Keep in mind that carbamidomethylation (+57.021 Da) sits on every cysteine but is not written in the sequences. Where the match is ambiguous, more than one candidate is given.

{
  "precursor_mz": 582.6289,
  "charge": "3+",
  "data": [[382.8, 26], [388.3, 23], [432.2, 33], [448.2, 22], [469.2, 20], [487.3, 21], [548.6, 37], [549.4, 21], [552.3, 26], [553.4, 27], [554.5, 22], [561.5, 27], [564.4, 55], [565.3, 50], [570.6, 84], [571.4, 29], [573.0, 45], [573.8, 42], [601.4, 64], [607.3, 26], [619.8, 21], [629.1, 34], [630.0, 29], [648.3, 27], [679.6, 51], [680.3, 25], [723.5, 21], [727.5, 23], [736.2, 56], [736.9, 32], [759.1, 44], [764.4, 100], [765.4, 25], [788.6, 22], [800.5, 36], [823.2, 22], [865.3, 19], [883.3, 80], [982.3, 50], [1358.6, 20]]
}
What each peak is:
382.8: y6^2
388.3: y3
432.2: y7^2
469.2: y4-H2O
487.3: y4
561.5: y9-H2O^2
564.4: b10-H2O^2
570.6: y9^2
573.0: b10^2
601.4: y5
607.3: b6
679.6: b12^2
727.5: b13-H2O^2
736.2: b13^2
764.4: y6
765.4: y6+i
800.5: b14^2
865.3: b8-H2O
883.3: b8
982.3: b9
1358.6: b12
Sequence: SGSLDFFEVYNVLQK
Estimated probability: 0.90
Could also be: none in contention
Mods: none
Formula: C81H120N18O25
Theoretical neutral mass: 1744.8672 Da
Error: -1.3 ppm
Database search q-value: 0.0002
Observed mass: 1744.865 Da

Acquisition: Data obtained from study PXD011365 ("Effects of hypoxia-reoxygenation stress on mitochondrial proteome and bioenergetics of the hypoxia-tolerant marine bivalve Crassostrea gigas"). The sample analysed here came from Magallana gigas. Protein cleavage by trypsin. Low-resolution MS/MS; allow 0.5 m/z on fragment masses.